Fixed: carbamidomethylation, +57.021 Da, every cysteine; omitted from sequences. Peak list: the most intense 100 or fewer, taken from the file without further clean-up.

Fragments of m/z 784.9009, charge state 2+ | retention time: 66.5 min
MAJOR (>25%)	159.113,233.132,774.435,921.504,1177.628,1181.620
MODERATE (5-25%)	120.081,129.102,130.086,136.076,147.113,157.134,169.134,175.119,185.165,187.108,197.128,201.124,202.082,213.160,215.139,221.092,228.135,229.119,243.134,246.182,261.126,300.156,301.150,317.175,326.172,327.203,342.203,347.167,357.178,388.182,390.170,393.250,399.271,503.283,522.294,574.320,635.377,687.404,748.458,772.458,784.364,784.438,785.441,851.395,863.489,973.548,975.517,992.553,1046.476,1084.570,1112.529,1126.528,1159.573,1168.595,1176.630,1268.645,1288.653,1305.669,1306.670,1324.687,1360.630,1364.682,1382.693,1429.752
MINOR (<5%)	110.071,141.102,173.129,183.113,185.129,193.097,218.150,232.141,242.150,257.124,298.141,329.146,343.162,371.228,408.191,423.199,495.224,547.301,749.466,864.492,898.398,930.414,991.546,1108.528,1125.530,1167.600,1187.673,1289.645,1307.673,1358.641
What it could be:
* SVNSPYFSIAGDIAK | 0.99
Formula: C71H109N17O23; Monoisotopic mass: 1567.7882 Da; Intensity explained: 46%; Bonds covered: 11 of 14; Neutral mass: 1567.787 Da; Peptide ends: one end was not made by the enzyme; Residues the ladder does not order: S1-V2, G11-I13
Peaks accounted for: imm F = 120.081 | y(1)-H2O = 129.102 | y(1)-NH3 = 130.086 | imm Y = 136.076 | y(1) = 147.113 | internal-IA-CO = 157.134 | a(2) = 159.113 | internal-IA = 185.129 | b(2) = 187.108 | y(2)-NH3 = 201.124 | internal-NS = 202.082 | y(2) = 218.150 | internal-DI = 229.119 | internal-IAG = 242.150 | internal-DIA = 300.156 | b(3) = 301.150 | internal-IAGD = 357.178 | b(4) = 388.182 | internal-PYF = 408.191 | internal-SPYF = 495.224 | y(5) = 503.283 | y(6) = 574.320 | y(7) = 687.404 | y(8) = 774.435 | y(9) = 921.504 | y(10) = 1084.570 | y(11) = 1181.620 | y(12) = 1268.645 | y(13)-H2O = 1364.682 | y(13) = 1382.693

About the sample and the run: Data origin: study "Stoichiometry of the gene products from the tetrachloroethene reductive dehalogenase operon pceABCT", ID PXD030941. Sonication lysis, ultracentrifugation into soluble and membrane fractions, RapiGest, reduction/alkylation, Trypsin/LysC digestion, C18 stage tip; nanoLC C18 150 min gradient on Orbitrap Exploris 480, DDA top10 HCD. The proteins had been digested by trypsin. The mass spectrometer used for acquisition was Orbitrap Exploris 480.